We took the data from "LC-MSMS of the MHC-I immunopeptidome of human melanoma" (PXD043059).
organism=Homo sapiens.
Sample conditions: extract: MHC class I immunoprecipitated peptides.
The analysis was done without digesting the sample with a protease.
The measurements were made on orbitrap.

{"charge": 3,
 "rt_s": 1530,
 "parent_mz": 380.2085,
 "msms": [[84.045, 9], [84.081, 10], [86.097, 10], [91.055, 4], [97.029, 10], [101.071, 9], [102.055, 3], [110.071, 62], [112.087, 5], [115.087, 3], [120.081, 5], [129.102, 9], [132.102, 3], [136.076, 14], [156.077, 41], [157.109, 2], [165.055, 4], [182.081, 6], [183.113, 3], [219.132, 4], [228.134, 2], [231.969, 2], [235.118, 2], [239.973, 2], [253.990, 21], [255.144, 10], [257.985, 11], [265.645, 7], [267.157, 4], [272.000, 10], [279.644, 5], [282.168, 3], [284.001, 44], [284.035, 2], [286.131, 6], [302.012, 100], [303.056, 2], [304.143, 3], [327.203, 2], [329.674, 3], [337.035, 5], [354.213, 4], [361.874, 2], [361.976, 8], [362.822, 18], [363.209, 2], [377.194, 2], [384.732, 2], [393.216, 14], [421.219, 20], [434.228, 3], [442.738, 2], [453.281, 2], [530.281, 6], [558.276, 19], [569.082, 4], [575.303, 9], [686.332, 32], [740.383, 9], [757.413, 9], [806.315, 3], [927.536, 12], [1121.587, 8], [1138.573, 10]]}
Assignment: RTYHQVVVH (confidence 0.99)
Elemental formula: C51H79N17O13; Monoisotopic mass: 1137.6043 Da; Intensity explained: 37%; Cleavages seen: 6 of 8; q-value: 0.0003; Protein's organism: Homo sapiens; Order not fixed by the main ion series: R1-Y3
What each peak is:
ion	m/z
y1	156.077
y2	255.144
y3	354.213
y4	453.281
b3	421.219
b4	558.276
b4++	279.644
b5	686.332
b7++	442.738
b7-NH3++	434.228
a4	530.281
internal QVV	327.203
immonium Q-NH3	84.045
immonium Q	101.071
immonium H	110.071
immonium R-NH3	112.087
immonium Y	136.076